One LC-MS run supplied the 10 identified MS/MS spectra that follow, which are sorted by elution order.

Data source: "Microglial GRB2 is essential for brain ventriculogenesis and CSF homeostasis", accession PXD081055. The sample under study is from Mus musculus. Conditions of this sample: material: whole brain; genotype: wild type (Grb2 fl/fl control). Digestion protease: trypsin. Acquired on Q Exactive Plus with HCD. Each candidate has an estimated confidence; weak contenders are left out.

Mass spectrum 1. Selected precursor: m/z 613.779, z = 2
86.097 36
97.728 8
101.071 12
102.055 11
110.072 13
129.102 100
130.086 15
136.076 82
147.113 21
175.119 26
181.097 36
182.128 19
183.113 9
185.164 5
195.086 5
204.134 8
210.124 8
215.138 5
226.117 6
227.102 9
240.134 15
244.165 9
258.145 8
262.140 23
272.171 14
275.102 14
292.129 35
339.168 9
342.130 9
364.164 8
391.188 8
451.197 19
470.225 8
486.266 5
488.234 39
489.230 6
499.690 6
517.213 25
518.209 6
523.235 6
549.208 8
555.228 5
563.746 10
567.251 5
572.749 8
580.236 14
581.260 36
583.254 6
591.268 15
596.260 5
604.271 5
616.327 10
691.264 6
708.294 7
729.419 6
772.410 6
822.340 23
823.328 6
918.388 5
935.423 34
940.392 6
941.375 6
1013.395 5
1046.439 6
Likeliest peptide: YQLNQESC(cam)GK, 0.99
Calculated monoisotopic mass: 1225.5397 Da
Explained intensity: 48%
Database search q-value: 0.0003
Protein's organism: Mus musculus
Measured neutral mass: 1225.543 Da
Peak identities:
86.097 36 imm. L/I
97.728 8 ?
101.071 12 imm. Q
102.055 11 imm. E
110.072 13 ?
129.102 100 y(1)-H2O
130.086 15 y(1)-NH3
136.076 82 imm. Y
147.113 21 y(1)
175.119 26 ?
181.097 36 ?
182.128 19 ?
183.113 9 ?
185.164 5 ?
195.086 5 ?
204.134 8 y(2)
210.124 8 ?
215.138 5 ?
226.117 6 ?
227.102 9 ?
240.134 15 ?
244.165 9 ?
258.145 8 ?
262.140 23 ?
272.171 14 ?
275.102 14 b(2)-NH3
292.129 35 b(2)
339.168 9 ?
342.130 9 ?
364.164 8 y(3)
391.188 8 ?
451.197 19 y(4)
470.225 8 ?
486.266 5 ?
488.234 39 ?
489.230 6 ?
499.690 6 ?
517.213 25 ?
518.209 6 ?
523.235 6 y(9)-H2O^2
549.208 8 ?
555.228 5 ?
563.746 10 ?
567.251 5 ?
572.749 8 ?
580.236 14 y(5)
581.260 36 ?
583.254 6 ?
591.268 15 ?
596.260 5 ?
604.271 5 ?
616.327 10 ?
691.264 6 y(6)-NH3
708.294 7 y(6)
729.419 6 ?
772.410 6 ?
822.340 23 y(7)
823.328 6 ?
918.388 5 y(8)-NH3
935.423 34 y(8)
940.392 6 ?
941.375 6 ?
1013.395 5 ?
1046.439 6 ?

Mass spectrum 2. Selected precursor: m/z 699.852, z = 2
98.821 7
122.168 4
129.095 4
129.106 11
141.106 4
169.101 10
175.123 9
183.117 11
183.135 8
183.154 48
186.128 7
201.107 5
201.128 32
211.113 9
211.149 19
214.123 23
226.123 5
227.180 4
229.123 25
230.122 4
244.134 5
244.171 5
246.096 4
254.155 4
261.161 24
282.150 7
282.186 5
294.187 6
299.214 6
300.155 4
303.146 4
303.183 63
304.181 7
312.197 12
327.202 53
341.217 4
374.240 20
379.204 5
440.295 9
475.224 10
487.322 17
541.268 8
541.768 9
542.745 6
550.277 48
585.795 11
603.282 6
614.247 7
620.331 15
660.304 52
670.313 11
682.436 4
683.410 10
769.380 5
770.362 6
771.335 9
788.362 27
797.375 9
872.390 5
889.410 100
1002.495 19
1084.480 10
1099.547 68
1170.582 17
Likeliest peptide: EVAPITQGQGDQR, 0.99
Calculated monoisotopic mass: 1397.6899 Da
Explained intensity: 40%
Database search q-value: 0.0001
Protein's organism: Mus musculus
Measured neutral mass: 1397.689 Da
Peak identities:
98.821 7 ?
122.168 4 ?
129.095 4 ?
129.106 11 ?
141.106 4 ?
169.101 10 ?
175.123 9 ?
183.117 11 ?
183.135 8 ?
183.154 48 ?
186.128 7 ?
201.107 5 ?
201.128 32 ?
211.113 9 ?
211.149 19 ?
214.123 23 ?
226.123 5 ?
227.180 4 ?
229.123 25 ?
230.122 4 ?
244.134 5 ?
244.171 5 ?
246.096 4 ?
254.155 4 ?
261.161 24 ?
282.150 7 ?
282.186 5 ?
294.187 6 ?
299.214 6 ?
300.155 4 b(3)
303.146 4 ?
303.183 63 ?
304.181 7 ?
312.197 12 ?
327.202 53 ?
341.217 4 ?
374.240 20 ?
379.204 5 ?
440.295 9 ?
475.224 10 y(4)
487.322 17 ?
541.268 8 y(10)-H2O^2
541.768 9 y(10)-NH3^2
542.745 6 ?
550.277 48 y(10)^2
585.795 11 y(11)^2
603.282 6 y(5)
614.247 7 ?
620.331 15 ?
660.304 52 y(6)
670.313 11 ?
682.436 4 ?
683.410 10 ?
769.380 5 ?
770.362 6 ?
771.335 9 y(7)-NH3
788.362 27 y(7)
797.375 9 ?
872.390 5 y(8)-NH3
889.410 100 y(8)
1002.495 19 y(9)
1084.480 10 ?
1099.547 68 y(10)
1170.582 17 y(11)

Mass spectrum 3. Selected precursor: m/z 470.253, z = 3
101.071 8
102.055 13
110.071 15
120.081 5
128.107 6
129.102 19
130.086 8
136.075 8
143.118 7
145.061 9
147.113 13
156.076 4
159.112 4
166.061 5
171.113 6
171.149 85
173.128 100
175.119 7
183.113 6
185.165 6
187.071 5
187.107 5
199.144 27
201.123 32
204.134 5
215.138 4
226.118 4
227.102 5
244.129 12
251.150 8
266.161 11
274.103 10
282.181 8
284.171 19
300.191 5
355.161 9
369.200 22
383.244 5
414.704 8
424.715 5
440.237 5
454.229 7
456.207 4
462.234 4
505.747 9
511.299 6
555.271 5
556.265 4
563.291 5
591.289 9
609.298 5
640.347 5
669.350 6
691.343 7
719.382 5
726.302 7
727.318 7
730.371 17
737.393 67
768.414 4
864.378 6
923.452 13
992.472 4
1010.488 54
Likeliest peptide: VVTVSGEPEQVHK, 0.99
Calculated monoisotopic mass: 1407.7358 Da
Explained intensity: 79%
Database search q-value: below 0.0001
Protein's organism: Mus musculus
Measured neutral mass: 1407.737 Da
Peak identities:
101.071 8 imm. Q
102.055 13 imm. E
110.071 15 imm. H
120.081 5 ?
128.107 6 ?
129.102 19 y(1)-H2O
130.086 8 y(1)-NH3
136.075 8 ?
143.118 7 ?
145.061 9 internal SG
147.113 13 y(1)
156.076 4 ?
159.112 4 internal VS-CO
166.061 5 ?
171.113 6 ?
171.149 85 a(2)
173.128 100 internal VT-CO
175.119 7 ?
183.113 6 internal VT-H2O
185.165 6 ?
187.071 5 internal GE
187.107 5 internal VS
199.144 27 b(2)
201.123 32 internal VT
204.134 5 ?
215.138 4 ?
226.118 4 internal VSG-H2O
227.102 5 internal EP
244.129 12 internal VSG
251.150 8 ?
266.161 11 y(2)-H2O
274.103 10 internal SGE
282.181 8 b(3)-H2O
284.171 19 y(2)
300.191 5 b(3)
355.161 9 internal PEQ
369.200 22 y(6)^2
383.244 5 ?
414.704 8 ?
424.715 5 y(7)-H2O^2
440.237 5 ?
454.229 7 internal PEQV
456.207 4 ?
462.234 4 y(8)^2
505.747 9 y(9)^2
511.299 6 y(4)
555.271 5 ?
556.265 4 ?
563.291 5 ?
591.289 9 internal PEQVH
609.298 5 ?
640.347 5 ?
669.350 6 ?
691.343 7 ?
719.382 5 y(6)-H2O
726.302 7 ?
727.318 7 ?
730.371 17 ?
737.393 67 y(6)
768.414 4 ?
864.378 6 ?
923.452 13 y(8)
992.472 4 y(9)-H2O
1010.488 54 y(9)

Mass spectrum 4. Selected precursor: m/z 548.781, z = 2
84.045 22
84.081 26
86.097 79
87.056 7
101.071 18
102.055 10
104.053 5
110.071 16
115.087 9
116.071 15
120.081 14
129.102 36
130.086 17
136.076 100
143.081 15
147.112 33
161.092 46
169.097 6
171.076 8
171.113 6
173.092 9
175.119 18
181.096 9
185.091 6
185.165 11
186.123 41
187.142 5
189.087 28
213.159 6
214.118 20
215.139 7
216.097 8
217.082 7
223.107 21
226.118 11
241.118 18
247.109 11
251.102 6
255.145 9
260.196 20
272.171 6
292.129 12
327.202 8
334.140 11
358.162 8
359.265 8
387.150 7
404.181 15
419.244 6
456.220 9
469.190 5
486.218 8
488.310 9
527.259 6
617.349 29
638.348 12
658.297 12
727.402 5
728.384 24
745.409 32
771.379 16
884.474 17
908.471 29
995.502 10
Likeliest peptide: TSYQEEVIK, 0.99
Calculated monoisotopic mass: 1095.5448 Da
Explained intensity: 64%
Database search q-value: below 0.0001
Protein's organism: Mus musculus
Measured neutral mass: 1095.547 Da
Peak identities:
84.045 22 imm. E-H2O
84.081 26 imm. K-NH3
86.097 79 imm. L/I
87.056 7 ?
101.071 18 imm. Q
102.055 10 imm. E
104.053 5 ?
110.071 16 ?
115.087 9 ?
116.071 15 ?
120.081 14 ?
129.102 36 y(1)-H2O
130.086 17 y(1)-NH3
136.076 100 imm. Y
143.081 15 ?
147.112 33 y(1)
161.092 46 a(2)
169.097 6 ?
171.076 8 b(2)-H2O
171.113 6 ?
173.092 9 ?
175.119 18 ?
181.096 9 ?
185.091 6 ?
185.165 11 internal VI-CO
186.123 41 ?
187.142 5 ?
189.087 28 b(2)
213.159 6 internal VI
214.118 20 ?
215.139 7 ?
216.097 8 ?
217.082 7 ?
223.107 21 internal SY-CO
226.118 11 ?
241.118 18 ?
247.109 11 ?
251.102 6 internal SY
255.145 9 ?
260.196 20 y(2)
272.171 6 ?
292.129 12 internal YQ
327.202 8 ?
334.140 11 b(3)-H2O
358.162 8 internal EEV
359.265 8 y(3)
387.150 7 internal QEE
404.181 15 ?
419.244 6 ?
456.220 9 ?
469.190 5 ?
486.218 8 internal QEEV
488.310 9 y(4)
527.259 6 ?
617.349 29 y(5)
638.348 12 ?
658.297 12 ?
727.402 5 y(6)-H2O
728.384 24 y(6)-NH3
745.409 32 y(6)
771.379 16 ?
884.474 17 ?
908.471 29 y(7)
995.502 10 y(8)
Looks chimeric with: NVILMAHDGK, 2+, precursor 549.29. Ions: b(2) 214.118, b(3) 327.202, y(4) 456.220, y(5) 527.259, y(6) 658.297, y(7) 771.379

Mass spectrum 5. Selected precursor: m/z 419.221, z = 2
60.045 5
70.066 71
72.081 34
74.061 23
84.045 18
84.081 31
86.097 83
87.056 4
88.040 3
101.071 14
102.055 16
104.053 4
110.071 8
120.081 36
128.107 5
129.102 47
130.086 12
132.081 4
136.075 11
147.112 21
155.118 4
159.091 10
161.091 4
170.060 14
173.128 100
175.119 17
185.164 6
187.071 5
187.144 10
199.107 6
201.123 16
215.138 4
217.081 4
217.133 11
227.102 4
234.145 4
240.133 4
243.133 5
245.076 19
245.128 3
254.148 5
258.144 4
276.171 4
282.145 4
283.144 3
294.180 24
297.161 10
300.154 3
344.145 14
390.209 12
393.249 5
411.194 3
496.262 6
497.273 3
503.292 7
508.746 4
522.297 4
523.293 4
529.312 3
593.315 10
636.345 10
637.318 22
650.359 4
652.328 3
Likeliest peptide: TVDEVFK, 0.99
Calculated monoisotopic mass: 836.4280 Da
Explained intensity: 49%
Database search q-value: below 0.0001
Protein's organism: Mus musculus
Measured neutral mass: 836.427 Da
Peak identities:
60.045 5 ?
70.066 71 ?
72.081 34 imm. V
74.061 23 a(1)
84.045 18 imm. E-H2O
84.081 31 imm. K-NH3
86.097 83 ?
87.056 4 ?
88.040 3 imm. D
101.071 14 ?
102.055 16 imm. E
104.053 4 ?
110.071 8 ?
120.081 36 imm. F
128.107 5 ?
129.102 47 y(1)-H2O
130.086 12 y(1)-NH3
132.081 4 ?
136.075 11 ?
147.112 21 y(1)
155.118 4 ?
159.091 10 ?
161.091 4 ?
170.060 14 ?
173.128 100 a(2)
175.119 17 ?
185.164 6 ?
187.071 5 ?
187.144 10 ?
199.107 6 ?
201.123 16 b(2)
215.138 4 ?
217.081 4 ?
217.133 11 ?
227.102 4 ?
234.145 4 ?
240.133 4 ?
243.133 5 ?
245.076 19 ?
245.128 3 ?
254.148 5 ?
258.144 4 ?
276.171 4 y(2)-H2O
282.145 4 ?
283.144 3 ?
294.180 24 y(2)
297.161 10 ?
300.154 3 ?
344.145 14 internal VDE
390.209 12 ?
393.249 5 y(3)
411.194 3 ?
496.262 6 ?
497.273 3 ?
503.292 7 ?
508.746 4 ?
522.297 4 ?
523.293 4 ?
529.312 3 ?
593.315 10 ?
636.345 10 ?
637.318 22 y(5)
650.359 4 ?
652.328 3 ?

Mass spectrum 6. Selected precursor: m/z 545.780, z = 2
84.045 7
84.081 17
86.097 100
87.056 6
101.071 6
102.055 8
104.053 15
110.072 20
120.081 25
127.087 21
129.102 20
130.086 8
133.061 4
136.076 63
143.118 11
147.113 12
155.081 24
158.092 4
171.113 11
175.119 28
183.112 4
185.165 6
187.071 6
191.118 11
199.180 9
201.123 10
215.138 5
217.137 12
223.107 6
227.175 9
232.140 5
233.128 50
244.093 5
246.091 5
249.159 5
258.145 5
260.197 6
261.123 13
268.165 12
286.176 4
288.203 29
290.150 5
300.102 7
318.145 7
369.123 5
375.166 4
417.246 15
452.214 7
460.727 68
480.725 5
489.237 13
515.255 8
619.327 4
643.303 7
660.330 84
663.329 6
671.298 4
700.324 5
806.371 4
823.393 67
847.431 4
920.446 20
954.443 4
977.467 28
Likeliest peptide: LGPYNEELR, 0.99
Calculated monoisotopic mass: 1089.5455 Da
Explained intensity: 72%
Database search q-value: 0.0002
Protein's organism: Mus musculus
Measured neutral mass: 1089.545 Da
Peak identities:
84.045 7 imm. E-H2O
84.081 17 ?
86.097 100 imm. L/I
87.056 6 imm. N
101.071 6 ?
102.055 8 imm. E
104.053 15 ?
110.072 20 ?
120.081 25 ?
127.087 21 internal GP-CO
129.102 20 ?
130.086 8 ?
133.061 4 ?
136.076 63 imm. Y
143.118 11 a(2)
147.113 12 ?
155.081 24 internal GP
158.092 4 y(1)-NH3
171.113 11 b(2)
175.119 28 y(1)
183.112 4 ?
185.165 6 ?
187.071 6 ?
191.118 11 ?
199.180 9 ?
201.123 10 ?
215.138 5 ?
217.137 12 ?
223.107 6 ?
227.175 9 ?
232.140 5 ?
233.128 50 internal PY-CO
244.093 5 internal NE
246.091 5 ?
249.159 5 ?
258.145 5 ?
260.197 6 ?
261.123 13 internal PY
268.165 12 b(3)
286.176 4 ?
288.203 29 y(2)
290.150 5 ?
300.102 7 ?
318.145 7 internal GPY
369.123 5 ?
375.166 4 internal PYN
417.246 15 y(3)
452.214 7 y(7)-NH3^2
460.727 68 y(7)^2
480.725 5 y(8)-NH3^2
489.237 13 y(8)^2
515.255 8 ?
619.327 4 ?
643.303 7 y(5)-NH3
660.330 84 y(5)
663.329 6 ?
671.298 4 ?
700.324 5 ?
806.371 4 y(6)-NH3
823.393 67 y(6)
847.431 4 ?
920.446 20 y(7)
954.443 4 ?
977.467 28 y(8)

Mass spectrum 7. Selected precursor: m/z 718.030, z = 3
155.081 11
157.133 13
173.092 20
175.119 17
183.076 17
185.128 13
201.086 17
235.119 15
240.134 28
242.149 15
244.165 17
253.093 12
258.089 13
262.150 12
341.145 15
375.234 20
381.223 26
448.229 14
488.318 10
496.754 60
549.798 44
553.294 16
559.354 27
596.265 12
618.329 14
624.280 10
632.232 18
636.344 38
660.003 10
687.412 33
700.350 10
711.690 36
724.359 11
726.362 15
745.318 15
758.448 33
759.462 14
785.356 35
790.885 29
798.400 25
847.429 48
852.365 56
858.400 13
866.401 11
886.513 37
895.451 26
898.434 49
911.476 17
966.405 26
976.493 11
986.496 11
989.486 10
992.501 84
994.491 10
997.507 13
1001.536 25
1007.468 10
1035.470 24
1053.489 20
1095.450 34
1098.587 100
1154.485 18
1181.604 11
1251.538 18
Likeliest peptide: EAEKLESEHPDQAQAILSR at M+1, 0.90
Calculated monoisotopic mass: 2150.0604 Da
Explained intensity: 47%
Measured neutral mass: 2151.068 Da (M+1 peak)
Peak identities:
155.081 11 ?
157.133 13 internal AI-CO
173.092 20 a(2)
175.119 17 y(1)
183.076 17 b(2)-H2O
185.128 13 internal AI
201.086 17 b(2)
235.119 15 internal HP
240.134 28 ?
242.149 15 ?
244.165 17 ?
253.093 12 ?
258.089 13 ?
262.150 12 y(2)
341.145 15 internal PDQ
375.234 20 y(3)
381.223 26 ?
448.229 14 ?
488.318 10 y(4)
496.754 60 ?
549.798 44 y(10)^2
553.294 16 b(5)-H2O
559.354 27 y(5)
596.265 12 ?
618.329 14 y(11)^2
624.280 10 b(11)-H2O^2
632.232 18 ?
636.344 38 ?
660.003 10 ?
687.412 33 y(6)
700.350 10 b(6)
711.690 36 precursor-H2O^3
724.359 11 ?
726.362 15 y(13)^2
745.318 15 ?
758.448 33 y(7)
759.462 14 ?
785.356 35 ?
790.885 29 y(14)^2
798.400 25 ?
847.429 48 y(15)^2
852.365 56 ?
858.400 13 ?
866.401 11 ?
886.513 37 y(8)
895.451 26 ?
898.434 49 ?
911.476 17 y(16)^2
966.405 26 ?
976.493 11 ?
986.496 11 ?
989.486 10 ?
992.501 84 ?
994.491 10 ?
997.507 13 ?
1001.536 25 y(9)
1007.468 10 ?
1035.470 24 b(9)-H2O
1053.489 20 b(9)
1095.450 34 ?
1098.587 100 y(10)
1154.485 18 ?
1181.604 11 ?
1251.538 18 ?

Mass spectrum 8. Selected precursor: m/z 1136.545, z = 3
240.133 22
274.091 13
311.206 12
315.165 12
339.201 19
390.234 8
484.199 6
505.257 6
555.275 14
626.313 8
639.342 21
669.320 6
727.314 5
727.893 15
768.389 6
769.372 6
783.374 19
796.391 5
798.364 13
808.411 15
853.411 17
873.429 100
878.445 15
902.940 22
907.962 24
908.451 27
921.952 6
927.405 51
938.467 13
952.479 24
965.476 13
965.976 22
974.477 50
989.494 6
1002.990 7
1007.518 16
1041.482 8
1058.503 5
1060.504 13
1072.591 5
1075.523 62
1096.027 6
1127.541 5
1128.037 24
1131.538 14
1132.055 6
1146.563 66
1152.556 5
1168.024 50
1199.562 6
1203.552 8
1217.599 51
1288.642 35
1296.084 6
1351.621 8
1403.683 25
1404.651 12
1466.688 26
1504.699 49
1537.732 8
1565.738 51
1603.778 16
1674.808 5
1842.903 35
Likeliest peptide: AEDGPAKEEPKQADVPAAVTDAAATTPAAEDAATK, 0.90
Calculated monoisotopic mass: 3406.6376 Da
Explained intensity: 69%
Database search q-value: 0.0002
Protein's organism: Mus musculus
Measured neutral mass: 3406.613 Da
Peak identities:
240.133 22 internal PAA
274.091 13 ?
311.206 12 ?
315.165 12 internal AAAT
339.201 19 internal VPAA
390.234 8 y(4)
484.199 6 internal PAAED
505.257 6 y(5)
555.275 14 internal PAKEE
626.313 8 ?
639.342 21 internal PKQADV
669.320 6 b(7)
727.314 5 ?
727.893 15 ?
768.389 6 ?
769.372 6 ?
783.374 19 b(15)^2
796.391 5 ?
798.364 13 b(8)
808.411 15 ?
853.411 17 ?
873.429 100 y(9)
878.445 15 ?
902.940 22 b(18)^2
907.962 24 ?
908.451 27 ?
921.952 6 y(20)^2
927.405 51 b(9)
938.467 13 ?
952.479 24 b(19)^2
965.476 13 ?
965.976 22 ?
974.477 50 y(10)
989.494 6 ?
1002.990 7 b(20)^2
1007.518 16 ?
1041.482 8 ?
1058.503 5 y(11)-NH3
1060.504 13 b(21)^2
1072.591 5 ?
1075.523 62 y(11)
1096.027 6 b(22)^2
1127.541 5 ?
1128.037 24 ?
1131.538 14 b(23)^2
1132.055 6 ?
1146.563 66 y(12)
1152.556 5 b(11)
1168.024 50 ?
1199.562 6 ?
1203.552 8 ?
1217.599 51 y(13)
1288.642 35 y(14)
1296.084 6 ?
1351.621 8 ?
1403.683 25 y(15)
1404.651 12 ?
1466.688 26 b(14)
1504.699 49 y(16)
1537.732 8 ?
1565.738 51 b(15)
1603.778 16 y(17)
1674.808 5 y(18)
1842.903 35 y(20)

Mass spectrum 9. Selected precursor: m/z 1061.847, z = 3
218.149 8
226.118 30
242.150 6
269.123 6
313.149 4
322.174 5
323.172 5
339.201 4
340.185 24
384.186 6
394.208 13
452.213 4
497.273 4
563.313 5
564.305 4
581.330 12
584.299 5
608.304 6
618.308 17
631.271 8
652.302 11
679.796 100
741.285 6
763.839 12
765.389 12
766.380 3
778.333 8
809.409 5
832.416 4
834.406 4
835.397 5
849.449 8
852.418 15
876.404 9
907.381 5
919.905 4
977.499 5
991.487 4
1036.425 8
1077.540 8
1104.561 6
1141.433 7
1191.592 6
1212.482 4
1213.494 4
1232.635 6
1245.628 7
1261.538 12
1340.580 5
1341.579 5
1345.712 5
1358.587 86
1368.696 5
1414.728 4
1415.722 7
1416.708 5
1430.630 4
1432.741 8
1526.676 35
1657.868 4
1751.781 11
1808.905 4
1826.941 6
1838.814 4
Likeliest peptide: QLPLEPGNPTGQISPQPAPPQEEC(cam)PSSEAK, 0.99
Calculated monoisotopic mass: 3182.5190 Da
Explained intensity: 82%
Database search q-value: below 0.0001
Protein's organism: Mus musculus
Measured neutral mass: 3182.519 Da
Peak identities:
218.149 8 y(2)
226.118 30 internal PQ
242.150 6 b(2)
269.123 6 internal PGN
313.149 4 internal NPT
322.174 5 b(3)-NH3
323.172 5 internal PQP
339.201 4 b(3)
340.185 24 internal PLE
384.186 6 internal PTGQ
394.208 13 internal PQPA
452.213 4 internal PPQE
497.273 4 internal PTGQI
563.313 5 b(5)-H2O
564.305 4 b(5)-NH3
581.330 12 b(5)
584.299 5 internal PTGQIS
608.304 6 internal PLEPGN
618.308 17 y(6)
631.271 8 y(11)^2
652.302 11 ?
679.796 100 y(12)^2
741.285 6 internal PPQEEC(cam)
763.839 12 y(14)^2
765.389 12 ?
766.380 3 ?
778.333 8 y(7)
809.409 5 ?
832.416 4 b(8)-NH3
834.406 4 ?
835.397 5 ?
849.449 8 b(8)
852.418 15 ?
876.404 9 y(16)^2
907.381 5 y(8)
919.905 4 y(17)^2
977.499 5 ?
991.487 4 ?
1036.425 8 y(9)
1077.540 8 ?
1104.561 6 b(11)
1141.433 7 ?
1191.592 6 ?
1212.482 4 ?
1213.494 4 ?
1232.635 6 b(12)
1245.628 7 ?
1261.538 12 y(11)
1340.580 5 y(12)-H2O
1341.579 5 y(12)-NH3
1345.712 5 b(13)
1358.587 86 y(12)
1368.696 5 ?
1414.728 4 b(14)-H2O
1415.722 7 b(14)-NH3
1416.708 5 ?
1430.630 4 ?
1432.741 8 b(14)
1526.676 35 y(14)
1657.868 4 b(16)
1751.781 11 y(16)
1808.905 4 b(18)-NH3
1826.941 6 ?
1838.814 4 y(17)

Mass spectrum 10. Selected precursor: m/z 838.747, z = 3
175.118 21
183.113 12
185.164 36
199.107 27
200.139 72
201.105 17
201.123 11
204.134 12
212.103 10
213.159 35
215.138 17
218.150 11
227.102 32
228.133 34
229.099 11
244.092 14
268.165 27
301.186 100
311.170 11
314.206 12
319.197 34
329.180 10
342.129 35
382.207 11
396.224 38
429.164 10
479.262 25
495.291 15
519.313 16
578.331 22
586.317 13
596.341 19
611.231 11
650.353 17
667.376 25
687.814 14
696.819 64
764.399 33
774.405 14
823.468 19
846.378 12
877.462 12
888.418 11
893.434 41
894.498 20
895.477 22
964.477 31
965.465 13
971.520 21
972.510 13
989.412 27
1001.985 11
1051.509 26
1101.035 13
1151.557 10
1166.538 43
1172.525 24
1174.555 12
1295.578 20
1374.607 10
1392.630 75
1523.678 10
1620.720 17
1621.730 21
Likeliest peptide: NLPAVQTVAPMPEDSAENMSITAK, 0.95
Calculated monoisotopic mass: 2513.2142 Da
Explained intensity: 70%
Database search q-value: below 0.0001
Protein's organism: Mus musculus
Measured neutral mass: 2513.219 Da
Peak identities:
175.118 21 ?
183.113 12 ?
185.164 36 ?
199.107 27 internal PE-CO
200.139 72 a(2)
201.105 17 internal PM-CO
201.123 11 y(2)-NH3
204.134 12 ?
212.103 10 ?
213.159 35 ?
215.138 17 internal IT
218.150 11 y(2)
227.102 32 internal PE
228.133 34 b(2)
229.099 11 internal PM
244.092 14 internal EN
268.165 27 internal PAV
301.186 100 y(3)-H2O
311.170 11 internal VQT-H2O
314.206 12 ?
319.197 34 y(3)
329.180 10 internal VQT
342.129 35 internal PED
382.207 11 ?
396.224 38 b(4)
429.164 10 internal PEDS
479.262 25 ?
495.291 15 b(5)
519.313 16 y(5)
578.331 22 ?
586.317 13 ?
596.341 19 internal PAVQTV
611.231 11 ?
650.353 17 y(6)
667.376 25 ?
687.814 14 y(13)-H2O^2
696.819 64 y(13)^2
764.399 33 y(7)
774.405 14 ?
823.468 19 b(8)
846.378 12 y(16)^2
877.462 12 ?
888.418 11 ?
893.434 41 y(8)
894.498 20 b(9)
895.477 22 ?
964.477 31 y(9)
965.465 13 ?
971.520 21 ?
972.510 13 ?
989.412 27 ?
1001.985 11 ?
1051.509 26 y(10)
1101.035 13 ?
1151.557 10 ?
1166.538 43 y(11)
1172.525 24 ?
1174.555 12 ?
1295.578 20 y(12)
1374.607 10 y(13)-H2O
1392.630 75 y(13)
1523.678 10 y(14)
1620.720 17 y(15)
1621.730 21 y(15)+i